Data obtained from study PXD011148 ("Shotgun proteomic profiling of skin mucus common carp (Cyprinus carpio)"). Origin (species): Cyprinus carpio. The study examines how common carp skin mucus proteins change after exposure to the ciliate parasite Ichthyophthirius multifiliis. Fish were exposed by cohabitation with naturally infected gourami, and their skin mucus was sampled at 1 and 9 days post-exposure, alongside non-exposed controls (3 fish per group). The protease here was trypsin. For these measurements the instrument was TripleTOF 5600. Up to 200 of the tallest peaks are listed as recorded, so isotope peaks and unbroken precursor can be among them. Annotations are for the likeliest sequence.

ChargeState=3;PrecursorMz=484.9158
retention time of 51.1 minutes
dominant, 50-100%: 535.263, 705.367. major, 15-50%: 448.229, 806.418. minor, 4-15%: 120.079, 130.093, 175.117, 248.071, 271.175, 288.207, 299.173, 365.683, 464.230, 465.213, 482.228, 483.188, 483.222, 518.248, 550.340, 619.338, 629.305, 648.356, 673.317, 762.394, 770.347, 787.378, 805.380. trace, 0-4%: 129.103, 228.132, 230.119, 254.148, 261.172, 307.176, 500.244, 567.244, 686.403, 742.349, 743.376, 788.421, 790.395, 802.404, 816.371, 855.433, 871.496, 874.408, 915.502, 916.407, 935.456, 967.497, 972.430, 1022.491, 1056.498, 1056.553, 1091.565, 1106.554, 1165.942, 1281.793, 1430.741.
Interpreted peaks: 175.117 is y1; 288.207 is y2; 448.229 is y3; 535.263 is y4; 648.356 is y5; 705.367 is y6; 806.418 is y7; 299.173 is b3; 500.244 is b5; 805.380 is b8; 518.248 is y4-NH3; 788.421 is y7-H2O; 935.456 is y8-H2O; 1022.491 is y9-H2O; 482.228 is b5-H2O; 483.222 is b5-NH3; 629.305 is b6-H2O; 787.378 is b8-H2O; 271.175 is a3; 228.132 is internal-LN; 248.071 is internal-SC(+57.02); 120.079 is immonium F
Candidate: QGLNSFTGISC(+57.02)IR
Assignment confidence: 99%
Alternatives: none in contention
Molecular formula: C61H101N19O20S
Error: +4.4 ppm
Share of listed intensity explained: 74%
Cleavages seen: 9 of 12